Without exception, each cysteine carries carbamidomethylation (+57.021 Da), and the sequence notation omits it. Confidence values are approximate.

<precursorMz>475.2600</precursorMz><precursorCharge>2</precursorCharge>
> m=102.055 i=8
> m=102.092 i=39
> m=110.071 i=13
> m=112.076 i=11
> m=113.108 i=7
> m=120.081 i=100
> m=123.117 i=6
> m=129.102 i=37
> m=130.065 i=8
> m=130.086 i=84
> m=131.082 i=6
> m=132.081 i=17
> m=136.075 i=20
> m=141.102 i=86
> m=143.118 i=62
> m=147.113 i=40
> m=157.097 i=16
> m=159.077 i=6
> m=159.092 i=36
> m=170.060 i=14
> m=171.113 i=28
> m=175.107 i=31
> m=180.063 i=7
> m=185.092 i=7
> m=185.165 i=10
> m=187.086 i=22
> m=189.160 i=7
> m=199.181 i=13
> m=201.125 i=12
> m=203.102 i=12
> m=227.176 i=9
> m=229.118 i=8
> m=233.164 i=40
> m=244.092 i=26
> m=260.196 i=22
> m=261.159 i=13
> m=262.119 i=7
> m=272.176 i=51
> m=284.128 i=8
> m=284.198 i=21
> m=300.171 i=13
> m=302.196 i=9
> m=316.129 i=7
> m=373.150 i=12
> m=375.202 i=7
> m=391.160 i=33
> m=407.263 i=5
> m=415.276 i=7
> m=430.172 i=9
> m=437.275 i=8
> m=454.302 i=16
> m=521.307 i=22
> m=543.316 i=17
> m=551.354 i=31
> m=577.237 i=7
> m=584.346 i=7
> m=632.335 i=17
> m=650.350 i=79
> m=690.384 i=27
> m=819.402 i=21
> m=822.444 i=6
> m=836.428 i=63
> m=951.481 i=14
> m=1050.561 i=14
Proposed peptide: LWENFIK (99%)
Theoretical neutral mass: 948.5069 Da | Precursor error: -1.5 ppm | Matched intensity: 48% | Bonds covered: 6 of 6 | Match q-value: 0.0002 | Source protein: Cystatin C (amyloid angiopathy and cerebral hemorrhage) (cst3, B8A4C9) | Position in protein: 115-121 | Taxon: Danio rerio | Precursor neutral mass: 948.505 Da | Order not shown by the fragments: none
Peak identities: E immonium at 102.055; F immonium at 120.081; y1-H2O at 129.102; y1-NH3 at 130.086; y1 at 147.113; W immonium at 159.092; y2 at 260.196; y4++ at 261.159; a2 at 272.176; b2 at 300.171; int(ENF-H2O) at 373.150; int(NFI) at 375.202; int(ENF) at 391.160; y3 at 407.263; int(WEN) at 430.172; y4 at 521.307; int(WENF) at 577.237; y5-H2O at 632.335; y5 at 650.350; y6-NH3 at 819.402; y6 at 836.428

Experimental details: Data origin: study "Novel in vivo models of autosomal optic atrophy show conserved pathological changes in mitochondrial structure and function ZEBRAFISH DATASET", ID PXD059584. Sampled organism(s): Danio rerio. Recorded for this sample: material: larval heads. The peptides come from proteins digested with trypsin. Spectra from Q Exactive. Processing: isotope clusters collapsed and converted to charge 1; other peaks left as measured.